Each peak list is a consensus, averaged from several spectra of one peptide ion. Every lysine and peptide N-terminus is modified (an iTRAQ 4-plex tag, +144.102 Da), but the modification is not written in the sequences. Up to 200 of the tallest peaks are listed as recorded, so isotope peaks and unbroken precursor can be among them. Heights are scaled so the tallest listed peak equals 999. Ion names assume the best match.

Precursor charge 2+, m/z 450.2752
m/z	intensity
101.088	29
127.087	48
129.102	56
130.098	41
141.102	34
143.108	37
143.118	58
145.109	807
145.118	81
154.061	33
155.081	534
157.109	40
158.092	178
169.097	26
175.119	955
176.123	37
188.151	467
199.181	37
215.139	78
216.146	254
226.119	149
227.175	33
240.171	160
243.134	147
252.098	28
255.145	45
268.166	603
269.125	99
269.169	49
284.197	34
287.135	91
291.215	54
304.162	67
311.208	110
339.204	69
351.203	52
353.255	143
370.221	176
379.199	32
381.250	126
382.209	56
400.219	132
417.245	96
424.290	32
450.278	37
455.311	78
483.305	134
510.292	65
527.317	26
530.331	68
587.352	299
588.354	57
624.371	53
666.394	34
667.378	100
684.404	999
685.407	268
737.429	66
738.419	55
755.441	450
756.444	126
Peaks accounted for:
175.119: y1 +R
304.162: y2 +E
417.245: y3 +L
530.331: y4 +I
587.352: y5 +G
684.404: y6 +P
216.146: b1 +A
370.221: b3 +PG
483.305: b4 +I
157.109: y1-H2O
158.092: y1-NH3
287.135: y2-NH3
400.219: y3-NH3
666.394: y6-H2O
667.378: y6-NH3
188.151: a1
455.311: a4
450.278: p(2+)
127.087: internal-PG-CO
155.081: internal-PG
199.181: internal-IL-CO
215.139: internal-LE-CO
227.175: internal-IL
243.134: internal-LE
268.166: internal-PGI
284.197: internal-GIL
381.250: internal-PGIL
510.292: internal-PGILE
145.109: whole tag
176.123: y1 M+1
269.169: internal-PGI M+1
588.354: y5 M+1
685.407: y6 M+1
Top hit: APGILER - 99%
Bonds covered: 6 of 6 | Protein match: ATP synthase subunit alpha, mitochondrial (ATPA, P92549) | Taxon: Arabidopsis thaliana | Residues the ladder does not order: none

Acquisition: Organism(s): Arabidopsis thaliana. Tandem mass spectra were obtained by HCD.